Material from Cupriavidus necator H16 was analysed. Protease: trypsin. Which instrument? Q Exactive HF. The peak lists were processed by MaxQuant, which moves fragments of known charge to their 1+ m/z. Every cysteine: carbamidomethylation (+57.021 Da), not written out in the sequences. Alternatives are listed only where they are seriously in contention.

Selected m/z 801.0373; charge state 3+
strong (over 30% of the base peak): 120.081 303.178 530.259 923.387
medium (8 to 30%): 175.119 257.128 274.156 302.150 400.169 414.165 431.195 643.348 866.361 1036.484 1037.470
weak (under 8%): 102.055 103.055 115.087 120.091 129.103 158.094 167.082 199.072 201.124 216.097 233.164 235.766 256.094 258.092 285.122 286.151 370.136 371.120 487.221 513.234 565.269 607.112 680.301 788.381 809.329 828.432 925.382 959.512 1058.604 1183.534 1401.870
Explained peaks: y1 +R (175.12); y2 +Q (303.18); y4 +FD (565.27); y5 +D (680.30); y6 +E (809.33); y7 +G (866.36); y8 +G (923.39); y9 +L (1036.48); y10 +F (1183.53); b2 +(+26)-QF (302.15); b3 +E (431.20); b4 +V (530.26); b5 +L (643.35); y1-NH3 (158.09); y2-NH3 (286.15); b2-NH3 (285.12); b3-NH3 (414.17); b4-NH3 (513.23); a2 (274.16); internal-LS (201.12); internal-TN (216.10); Imm-E (102.06); Imm-F (120.08)
Possible sequences:
#1 (+26)-QFEVLSTNGDTFLGGEDFDQR	fairly confident
Modifications: an acetaldehyde adduct on the N-terminus; Monoisotopic mass: 2400.0870 Da; Mass error: +1.3 ppm; Protein match: Chaperone protein DnaK (dnaK, Q0K757)